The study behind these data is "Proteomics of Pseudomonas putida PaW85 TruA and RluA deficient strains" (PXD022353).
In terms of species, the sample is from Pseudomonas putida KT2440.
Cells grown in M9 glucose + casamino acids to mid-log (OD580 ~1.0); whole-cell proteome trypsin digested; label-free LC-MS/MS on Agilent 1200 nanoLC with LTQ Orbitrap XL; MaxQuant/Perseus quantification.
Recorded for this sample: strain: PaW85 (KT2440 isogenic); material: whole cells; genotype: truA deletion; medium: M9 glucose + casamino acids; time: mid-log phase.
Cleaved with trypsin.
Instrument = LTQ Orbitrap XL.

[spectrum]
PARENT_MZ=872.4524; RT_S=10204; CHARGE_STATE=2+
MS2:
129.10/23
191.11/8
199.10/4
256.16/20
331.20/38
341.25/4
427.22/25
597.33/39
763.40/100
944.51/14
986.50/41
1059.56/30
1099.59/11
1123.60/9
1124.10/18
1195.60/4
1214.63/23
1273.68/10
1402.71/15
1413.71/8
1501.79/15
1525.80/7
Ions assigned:
* 763.40 = y13++
* 986.50 = y8
* 331.20 = y3
* 427.22 = internal PTID
* 1214.63 = y10
* 1099.59 = y9
* 1413.71 = b12
* 1525.80 = y13
Sequence: AFPTIDLPDRTWPSK
Estimated probability: 90%
Chemical formula: C81H122N20O23; Monoisotopic mass: 1742.8992 Da; Error: -5.1 ppm; Intensity explained: 54%; From protein: 2-isopropylmalate synthase (leuA, Q88P28); Residues: 13-27; Protein's organism: Pseudomonas putida; Measured neutral mass: 1742.890 Da; Stretches of unproven order: A1-F2, P3-I5, P8-W12, P13-K15